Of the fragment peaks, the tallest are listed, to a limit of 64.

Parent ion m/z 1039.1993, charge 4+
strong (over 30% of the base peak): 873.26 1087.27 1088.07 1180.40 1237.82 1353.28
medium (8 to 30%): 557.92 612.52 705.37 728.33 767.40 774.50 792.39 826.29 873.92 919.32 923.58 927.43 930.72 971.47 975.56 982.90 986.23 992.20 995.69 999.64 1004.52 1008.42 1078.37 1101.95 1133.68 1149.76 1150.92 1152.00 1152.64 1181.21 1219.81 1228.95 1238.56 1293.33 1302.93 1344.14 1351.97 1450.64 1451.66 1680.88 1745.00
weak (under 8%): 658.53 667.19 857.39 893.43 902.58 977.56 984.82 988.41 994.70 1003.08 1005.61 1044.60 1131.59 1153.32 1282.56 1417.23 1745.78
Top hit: (+27.99)-HQPGQESTQQSDVTEDGESPEDPSGTEGQLSEEEKPEK (prob. 35%)
Peak labels: 1087.27 is y20²⁺ | 873.26 is y16²⁺ | 1180.40 is y22²⁺ | 1237.82 is y23²⁺ | 1450.64 is b13 | 1152.00 is y21²⁺ | 1680.88 is b15 | 705.37 is b6 | 1451.66 is b13 M+1 | 792.39 is b7 | 1004.52 is b9-NH3 | 1745.00 is y16 | 930.72 is y17²⁺ | 975.56 is y8 | 774.50 is b7-H2O | 1293.33 is y24-H2O²⁺ | 1131.59 is b10-H2O | 893.43 is b8 | 1005.61 is b9-NH3 M+1

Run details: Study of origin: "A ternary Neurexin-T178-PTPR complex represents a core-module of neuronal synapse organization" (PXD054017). Species in the dataset: Mus musculus and Rattus norvegicus. Conditions of this sample: material: brain membrane fraction; treatment: affinity purification with anti-NXPH3; method: Orbitrap Elite, CID top10. Digestion of the proteins employed trypsin. Fragmentation type: CID. Expect fragment mass errors of up to 0.5 m/z.